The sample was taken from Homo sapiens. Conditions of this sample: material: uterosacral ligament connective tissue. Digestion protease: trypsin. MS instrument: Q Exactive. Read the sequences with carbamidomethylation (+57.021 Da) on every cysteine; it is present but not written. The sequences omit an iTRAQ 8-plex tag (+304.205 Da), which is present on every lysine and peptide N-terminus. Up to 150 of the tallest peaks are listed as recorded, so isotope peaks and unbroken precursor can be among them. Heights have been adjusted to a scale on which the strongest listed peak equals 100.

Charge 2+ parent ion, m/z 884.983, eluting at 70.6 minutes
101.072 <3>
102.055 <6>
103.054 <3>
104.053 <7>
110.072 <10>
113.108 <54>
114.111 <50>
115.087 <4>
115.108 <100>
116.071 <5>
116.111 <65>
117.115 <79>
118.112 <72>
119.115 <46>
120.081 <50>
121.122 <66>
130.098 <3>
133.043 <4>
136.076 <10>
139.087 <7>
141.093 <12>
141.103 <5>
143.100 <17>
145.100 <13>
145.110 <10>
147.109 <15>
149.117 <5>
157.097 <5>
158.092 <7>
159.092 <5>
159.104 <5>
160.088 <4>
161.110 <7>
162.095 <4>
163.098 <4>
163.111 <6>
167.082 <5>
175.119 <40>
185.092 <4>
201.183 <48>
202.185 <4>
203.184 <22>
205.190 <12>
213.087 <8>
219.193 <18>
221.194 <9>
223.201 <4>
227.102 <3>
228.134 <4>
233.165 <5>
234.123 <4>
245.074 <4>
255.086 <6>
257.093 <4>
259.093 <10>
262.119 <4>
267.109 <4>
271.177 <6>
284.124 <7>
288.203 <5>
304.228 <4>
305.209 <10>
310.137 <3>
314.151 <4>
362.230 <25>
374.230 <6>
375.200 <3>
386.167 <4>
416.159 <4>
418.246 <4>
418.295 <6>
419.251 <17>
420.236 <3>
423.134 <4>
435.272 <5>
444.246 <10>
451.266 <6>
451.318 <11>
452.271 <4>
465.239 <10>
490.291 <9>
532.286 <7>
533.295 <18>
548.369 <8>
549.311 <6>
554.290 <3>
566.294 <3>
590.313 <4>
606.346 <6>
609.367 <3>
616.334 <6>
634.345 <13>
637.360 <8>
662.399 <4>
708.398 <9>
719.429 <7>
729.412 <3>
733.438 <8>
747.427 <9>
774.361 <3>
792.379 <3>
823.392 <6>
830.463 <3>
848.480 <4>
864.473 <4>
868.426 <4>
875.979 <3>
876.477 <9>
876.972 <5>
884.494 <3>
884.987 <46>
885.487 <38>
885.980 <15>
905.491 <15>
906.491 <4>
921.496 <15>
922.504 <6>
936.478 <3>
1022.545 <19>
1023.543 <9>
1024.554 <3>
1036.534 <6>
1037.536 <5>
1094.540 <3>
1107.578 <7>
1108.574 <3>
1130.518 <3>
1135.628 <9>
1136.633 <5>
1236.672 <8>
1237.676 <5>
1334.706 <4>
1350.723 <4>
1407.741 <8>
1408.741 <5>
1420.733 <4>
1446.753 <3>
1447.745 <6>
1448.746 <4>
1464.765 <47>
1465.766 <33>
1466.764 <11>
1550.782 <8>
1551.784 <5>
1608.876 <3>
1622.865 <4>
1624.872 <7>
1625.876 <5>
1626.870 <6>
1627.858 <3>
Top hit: GGNTLTGMALNFIR 99%
PTMs: only the fixed ones
Monoisotopic mass: 1767.9608 Da
Bond coverage: 13 of 13
Protein match: Collagen alpha-1(XII) chain (COL12A1, Q99715)
Position in protein: 1273-1286
Protein's organism: Homo sapiens
Neutral mass: 1767.951 Da
Identified fragments: 104.05 = Imm-M | 113.11 = tag reporter | 114.11 = tag reporter | 115.11 = tag reporter | 116.11 = tag reporter | 117.12 = tag reporter | 118.11 = tag reporter | 119.12 = tag reporter | 121.12 = tag reporter | 158.09 = y1-NH3+ | 175.12 = y1+ | 228.13 = internal LN | 234.12 = internal NF-CO | 262.12 = internal NF | 271.18 = y2-NH3+ | 288.20 = y2+ | 362.23 = b1+ | 375.20 = internal LNF | 418.25 = y3-NH3+ | 419.25 = b2+ | 435.27 = y3+ | 532.29 = y4-NH3+ | 533.30 = b3+ | 549.31 = y4+ | 616.33 = b4-H2O+ | 634.35 = b4+ | 662.40 = y5+ | 729.41 = b5-H2O+ | 733.44 = y6+ | 747.43 = b5+ | 830.46 = b6-H2O+ | 848.48 = b6+ | 864.47 = y7+ | 875.98 = p-H2O++ | 876.48 = p-NH3++ | 876.97 = p-NH3++ 13C | 884.99 = p++ | 885.49 = p++ 13C | 905.49 = b7+ | 906.49 = b7+ 13C | 921.50 = y8+ | 922.50 = y8+ 13C | 1022.55 = y9+ | 1023.54 = y9+ 13C | 1024.55 = y9+ 13C2 | 1036.53 = b8+ | 1037.54 = b8+ 13C | 1107.58 = b9+ | 1108.57 = b9+ 13C | 1135.63 = y10+ | 1136.63 = y10+ 13C | 1236.67 = y11+ | 1237.68 = y11+ 13C | 1334.71 = b11+ | 1350.72 = y12+ | 1407.74 = y13+ | 1408.74 = y13+ 13C | 1464.77 = b12-NH3+ | 1465.77 = b12-NH3+ 13C | 1466.76 = b12-NH3+ 13C2
Another precursor seems to contribute: NAFACFDEEATGTIQEDYLR, charge 3, m/z 885.42; its peaks: 451.27 = y3+ | 490.29 = b2+ | 566.29 = y4+ | 637.36 = b3+ | 708.40 = b4+ | 823.39 = y6+ | 868.43 = b5+ | 936.48 = y7+ | 1094.54 = y9+ | 1130.52 = b7+